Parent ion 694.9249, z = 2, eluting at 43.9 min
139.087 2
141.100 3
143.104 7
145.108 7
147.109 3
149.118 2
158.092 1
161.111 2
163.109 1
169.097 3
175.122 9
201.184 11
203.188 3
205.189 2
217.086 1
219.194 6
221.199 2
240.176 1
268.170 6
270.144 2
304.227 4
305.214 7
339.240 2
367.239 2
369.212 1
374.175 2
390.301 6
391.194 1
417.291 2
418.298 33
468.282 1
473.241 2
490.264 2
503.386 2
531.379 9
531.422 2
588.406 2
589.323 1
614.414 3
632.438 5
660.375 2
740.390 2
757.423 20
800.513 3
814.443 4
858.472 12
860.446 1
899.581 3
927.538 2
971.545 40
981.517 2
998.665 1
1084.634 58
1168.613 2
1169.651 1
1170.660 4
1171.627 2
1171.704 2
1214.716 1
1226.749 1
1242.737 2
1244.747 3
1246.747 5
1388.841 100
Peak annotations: 175.122 y1; 391.194 y3; 490.264 y4; 589.323 y5; 660.375 y6; 757.423 y7; 858.472 y8; 971.545 y9; 418.298 b1; 531.379 b2; 632.438 b3; 800.513 b5; 899.581 b6; 998.665 b7; 1214.716 b9; 158.092 y1-NH3; 473.241 y4-NH3; 740.390 y7-NH3; 614.414 b3-H2O; 390.301 a1; 503.386 a2; 1388.841 p; 270.144 internal-TPA; 369.212 internal-TPAV; 305.214 tag ion
Peptide call: (itraq8)-LITPAVVSER
Confidence: 99%
PTMs: an iTRAQ 8-plex tag on the N-terminus | Monoisotopic mass: 1387.8342 Da | Precursor mass error: +0.8 ppm | Measured neutral mass: 1387.835 Da

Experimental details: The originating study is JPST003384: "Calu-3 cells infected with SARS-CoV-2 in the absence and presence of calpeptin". Origin (species): Homo sapiens. Conditions of this sample: strain: Calu-3; material: cells. Proteolysis was carried out with trypsin. Instrument | TripleTOF 5600.